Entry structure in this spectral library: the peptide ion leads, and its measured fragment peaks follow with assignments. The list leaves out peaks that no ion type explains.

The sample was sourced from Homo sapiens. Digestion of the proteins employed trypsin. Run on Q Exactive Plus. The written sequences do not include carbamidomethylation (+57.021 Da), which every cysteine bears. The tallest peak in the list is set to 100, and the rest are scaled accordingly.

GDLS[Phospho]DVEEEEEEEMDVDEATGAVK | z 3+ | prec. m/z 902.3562
129.102 13 y1-H2O+
130.085 7 y1-NH3+
147.112 13 y1+
230.113 6 int(ATG)
241.081 30 int(EE-H2O)
246.181 12 y2+
247.073 7 int(MD)
259.091 29 int(EE)
370.123 10 int(EEE-H2O)
374.239 11 y4+
388.135 10 int(EEE)
475.287 14 y5+
546.320 13 y6+
569.256 38 b6-H3PO4+
675.364 10 y7+
698.305 26 b7-H3PO4+
790.389 100 y8+
889.458 38 y9+
1004.494 57 y10+
1135.532 24 y11+
Chance of being right: 0.99